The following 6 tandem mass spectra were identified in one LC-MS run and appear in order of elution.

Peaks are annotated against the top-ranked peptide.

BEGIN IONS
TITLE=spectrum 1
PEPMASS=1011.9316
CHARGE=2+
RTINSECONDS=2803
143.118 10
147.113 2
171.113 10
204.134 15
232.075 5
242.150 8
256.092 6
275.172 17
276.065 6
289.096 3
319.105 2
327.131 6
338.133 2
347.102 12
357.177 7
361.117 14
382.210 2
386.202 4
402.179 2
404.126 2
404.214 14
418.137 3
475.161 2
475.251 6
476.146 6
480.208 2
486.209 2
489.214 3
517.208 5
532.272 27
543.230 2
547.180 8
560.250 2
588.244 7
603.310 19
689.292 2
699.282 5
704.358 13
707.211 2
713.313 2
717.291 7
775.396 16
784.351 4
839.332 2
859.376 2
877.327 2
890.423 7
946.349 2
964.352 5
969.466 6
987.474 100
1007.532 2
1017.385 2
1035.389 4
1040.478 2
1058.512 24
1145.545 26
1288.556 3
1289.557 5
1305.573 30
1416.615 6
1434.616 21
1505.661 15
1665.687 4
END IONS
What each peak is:
147.113  y1+
204.134  y2+
275.172  y3+
404.214  y4+
475.251  y5+
532.272  y6+
603.310  y7+
704.358  y8+
775.396  y9+
890.423  y10+
987.474  y11+
1058.512  y12+
1145.545  y13+
1305.573  y14+
1434.616  y15+
1505.661  y16+
1665.687  y17+
171.113  b2+
242.150  b3+
357.177  b4+
517.208  b5+
588.244  b6+
717.291  b7+
964.352  b9+
1035.389  b10+
386.202  y4-H2O+
969.466  y11-H2O+
1288.556  y14-NH3+
1416.615  y15-H2O+
699.282  b7-H2O+
1017.385  b10-H2O+
143.118  a2+
489.214  a5+
560.250  a6+
689.292  a7+
232.075  C(+57.02)A internal
276.065  DC(+57.02) internal
319.105  C(+57.02)SA internal
347.102  ADC(+57.02) internal
361.117  C(+57.02)AE internal
418.137  ADC(+57.02)A internal
476.146  DC(+57.02)AE internal
1289.557  y14-NH3+ isotope
Peptide: GIADC(+57.02)AEC(+57.02)SAPDATAGAEAGK selected as M+1 - firm
Modified residues: carbamidomethylation on C5 and carbamidomethylation on C8
Elemental formula: C79H128N24O34S2
Bonds covered: 19 of 20
Order taken from the database: G1-I2

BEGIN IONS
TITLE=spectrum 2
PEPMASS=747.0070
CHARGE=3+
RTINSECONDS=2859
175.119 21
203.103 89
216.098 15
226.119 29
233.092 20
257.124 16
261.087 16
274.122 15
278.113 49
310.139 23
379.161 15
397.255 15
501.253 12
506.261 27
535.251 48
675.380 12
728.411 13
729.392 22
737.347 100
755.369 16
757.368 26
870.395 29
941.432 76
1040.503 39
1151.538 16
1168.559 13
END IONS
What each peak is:
397.255  y3+
755.369  y6+
870.395  y7+
941.432  y8+
1040.503  y9+
1168.559  y10+
278.113  b2+
379.161  b3+
1151.538  y10-NH3+
261.087  b2-NH3+
216.098  NT internal
257.124  QQ internal
Peptide: YNTSQYNAQQVADENDHLK selected as M+1 - good
Modified residues: none
Elemental formula: C94H140N28O36
Bonds covered: 8 of 18
Protein's organism: Giardia intestinalis
Order taken from the database: Y1-N2, S4-Q9, E14-D16, H17-K19

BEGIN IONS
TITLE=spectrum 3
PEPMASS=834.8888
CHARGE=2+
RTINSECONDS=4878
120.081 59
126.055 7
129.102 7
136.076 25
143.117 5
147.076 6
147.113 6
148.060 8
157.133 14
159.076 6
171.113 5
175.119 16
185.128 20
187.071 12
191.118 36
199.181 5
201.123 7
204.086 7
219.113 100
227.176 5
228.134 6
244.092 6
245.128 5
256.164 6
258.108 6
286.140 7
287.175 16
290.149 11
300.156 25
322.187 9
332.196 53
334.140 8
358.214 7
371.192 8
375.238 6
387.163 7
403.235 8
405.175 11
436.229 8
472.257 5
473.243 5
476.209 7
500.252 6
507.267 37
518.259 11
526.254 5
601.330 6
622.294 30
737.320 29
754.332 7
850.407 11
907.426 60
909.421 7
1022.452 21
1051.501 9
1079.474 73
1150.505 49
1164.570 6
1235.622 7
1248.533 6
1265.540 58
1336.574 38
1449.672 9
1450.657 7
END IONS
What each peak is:
175.119  y1+
322.187  y2+
436.229  y3+
507.267  y4+
622.294  y5+
737.320  y6+
850.407  y7+
907.426  y8+
1022.452  y9+
1079.474  y10+
1150.505  y11+
1265.540  y12+
1336.574  y13+
1449.672  y14+
219.113  b2+
332.196  b3+
403.235  b4+
518.259  b5+
500.252  b5-H2O+
191.118  a2+
375.238  a4+
143.117  GL-CO internal
157.133  AL-CO internal
159.076  AD-CO internal
171.113  GL internal
185.128  AL internal
187.071  AD internal
244.092  DAG internal
256.164  ALA internal
258.108  ADA internal
286.140  DGL internal
300.156  LAD internal
371.192  ALAD internal
120.081  immonium F
Peptide: FALADAGDGLDDANFR selected as M+1 - firm
Modified residues: none
Elemental formula: C72H106N20O26
Bonds covered: 14 of 15
Protein's organism: Giardia intestinalis
Order taken from the database: F1-A2

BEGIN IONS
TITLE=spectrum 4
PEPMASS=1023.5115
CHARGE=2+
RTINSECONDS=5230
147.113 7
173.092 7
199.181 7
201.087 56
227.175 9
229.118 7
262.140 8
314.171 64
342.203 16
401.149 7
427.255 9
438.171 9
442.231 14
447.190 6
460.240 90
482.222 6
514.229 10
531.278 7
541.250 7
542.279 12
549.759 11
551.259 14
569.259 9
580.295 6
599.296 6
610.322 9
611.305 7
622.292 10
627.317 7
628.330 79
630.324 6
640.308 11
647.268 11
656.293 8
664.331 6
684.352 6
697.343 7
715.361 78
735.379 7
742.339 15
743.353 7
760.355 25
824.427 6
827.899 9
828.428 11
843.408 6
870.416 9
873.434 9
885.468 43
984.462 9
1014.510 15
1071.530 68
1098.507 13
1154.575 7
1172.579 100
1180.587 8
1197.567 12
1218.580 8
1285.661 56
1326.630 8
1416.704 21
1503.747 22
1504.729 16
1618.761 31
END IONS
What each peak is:
147.113  y1+
262.140  y2+
460.240  y4+
531.278  y5+
628.330  y6+
715.361  y7+
885.468  y9+
1014.510  y10+
1071.530  y11+
1172.579  y12+
1285.661  y13+
1416.704  y14+
1503.747  y15+
1618.761  y16+
201.087  b2+
314.171  b3+
427.255  b4+
542.279  b5+
760.355  b7+
873.434  b8+
442.231  y4-H2O+
610.322  y6-H2O+
1154.575  y12-H2O+
611.305  b6-H2O+
742.339  b7-H2O+
173.092  a2+
199.181  LL-CO internal
227.175  LL internal
229.118  LD internal
342.203  LLD internal
447.190  LDSM internal
482.222  PAPTD internal
Peptide: AELLDSMITGEGISPAPTDK selected as M+1 - firm
Modified residues: none
Elemental formula: C87H145N21O33S
Bonds covered: 16 of 19
Protein's organism: Giardia intestinalis
Order taken from the database: A1-E2, G12-I13, P17-T18

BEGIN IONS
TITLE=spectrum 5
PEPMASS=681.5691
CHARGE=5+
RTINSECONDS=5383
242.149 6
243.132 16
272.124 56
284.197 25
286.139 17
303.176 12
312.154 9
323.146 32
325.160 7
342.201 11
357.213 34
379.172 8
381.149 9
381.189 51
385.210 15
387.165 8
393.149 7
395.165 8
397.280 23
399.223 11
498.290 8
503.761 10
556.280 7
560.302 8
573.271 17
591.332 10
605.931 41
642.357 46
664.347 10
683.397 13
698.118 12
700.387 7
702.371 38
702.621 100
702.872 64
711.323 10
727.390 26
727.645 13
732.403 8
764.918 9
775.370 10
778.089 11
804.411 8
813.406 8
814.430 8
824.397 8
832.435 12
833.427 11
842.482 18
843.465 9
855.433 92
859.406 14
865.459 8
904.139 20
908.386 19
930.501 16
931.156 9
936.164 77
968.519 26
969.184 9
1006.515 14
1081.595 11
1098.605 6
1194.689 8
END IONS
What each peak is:
303.176  y2+
642.357  y5+
842.482  y7+
591.332  y11++
700.387  y13++
732.403  y20+++
778.089  y21+++
832.435  y22+++
865.459  y23+++
936.164  y25+++
969.184  y26+++
272.124  b3+
385.210  b4+
498.290  b5+
357.213  a4+
286.139  GDI internal
312.154  VPD internal
342.201  DII internal
399.223  GDII internal
Peptide: VGDIIVPDVYHTVLRNPDAFGPGKSLPIEQR selected as M+1 - good
Modified residues: none
Elemental formula: C154H244N42O45
Bonds covered: 13 of 30
Protein's organism: Giardia intestinalis
Order taken from the database: V1-D3, P7-D8, T12-D18, A19-F20, G21-K24, S25-L26, P27-E29, Q30-R31

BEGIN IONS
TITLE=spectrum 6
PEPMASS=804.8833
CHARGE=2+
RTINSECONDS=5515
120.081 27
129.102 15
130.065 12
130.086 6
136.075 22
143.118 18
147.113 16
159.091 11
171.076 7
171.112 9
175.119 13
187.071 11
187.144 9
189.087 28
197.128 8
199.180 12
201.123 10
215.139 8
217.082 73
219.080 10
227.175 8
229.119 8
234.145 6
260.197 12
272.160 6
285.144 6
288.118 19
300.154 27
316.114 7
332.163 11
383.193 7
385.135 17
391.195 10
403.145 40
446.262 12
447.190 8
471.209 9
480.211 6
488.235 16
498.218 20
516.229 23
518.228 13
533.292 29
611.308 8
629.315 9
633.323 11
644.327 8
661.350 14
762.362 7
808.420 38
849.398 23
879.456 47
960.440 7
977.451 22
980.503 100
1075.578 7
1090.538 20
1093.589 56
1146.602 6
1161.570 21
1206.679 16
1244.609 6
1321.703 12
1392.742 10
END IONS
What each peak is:
175.119  y1+
391.195  y3+
633.323  y5+
762.362  y6+
849.398  y7+
977.451  y8+
1090.538  y9+
1161.570  y10+
187.071  b2+
300.154  b3+
447.190  b4+
518.228  b5+
1244.609  y11-CH4SO+
383.193  b4-CH4SO+
272.160  a3+
Peptide: DAIM(+15.99)ALQSELESER selected as M+1 - firm
Modified residues: oxidation on M4
Elemental formula: C65H110N18O27S
Bonds covered: 10 of 13
Protein's organism: Giardia intestinalis
Order taken from the database: D1-A2, L10-E11, S12-E13

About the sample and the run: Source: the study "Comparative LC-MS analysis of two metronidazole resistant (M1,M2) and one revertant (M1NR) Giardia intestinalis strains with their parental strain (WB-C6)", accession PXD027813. The biological source of the sample is Giardia lamblia ATCC 50803. Conditions of this sample: material: trophozoite cells; medium: TYI-S-33; strain: WB-C6; genotype: parental, metronidazole sensitive. enzyme=trypsin. The peptide ions were fragmented by HCD; the mass spectrometer was Q Exactive Plus.